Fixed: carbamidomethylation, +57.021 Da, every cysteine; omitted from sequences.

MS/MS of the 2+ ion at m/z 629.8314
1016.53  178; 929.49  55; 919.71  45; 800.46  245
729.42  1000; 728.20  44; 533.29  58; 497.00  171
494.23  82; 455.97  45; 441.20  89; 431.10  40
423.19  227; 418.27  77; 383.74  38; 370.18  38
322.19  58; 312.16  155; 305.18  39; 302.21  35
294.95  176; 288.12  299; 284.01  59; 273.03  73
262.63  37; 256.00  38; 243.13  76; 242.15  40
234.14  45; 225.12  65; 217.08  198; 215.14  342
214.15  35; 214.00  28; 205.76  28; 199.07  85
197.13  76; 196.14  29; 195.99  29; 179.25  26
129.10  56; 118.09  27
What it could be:
- Q(+0.98)LSEAPVDLASK (firm)
Precursor mass error: +2.4 ppm
Explained intensity: 68%
Bond coverage: 8 of 11
From protein: TERF1-interacting nuclear factor 2 (TINF2, Q9BSI4)
Residues: 120-131
Observed mass: 1257.648 Da
Peak annotations:
y1-H2O: 129.10
PV internal: 197.13
SE-H2O internal: 199.07
a2: 215.14
SE internal: 217.08
b2-H2O: 225.12
y2: 234.14
b2: 243.13
SEA internal: 288.12
y3: 305.18
b3-H2O: 312.16
y4: 418.27
b4-H2O: 441.20
y5: 533.29
y7: 729.42
y8: 800.46
y9: 929.49
y10: 1016.53

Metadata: The sample was taken from Homo sapiens. Cleavage enzyme: trypsin. Fragmentation type: HCD.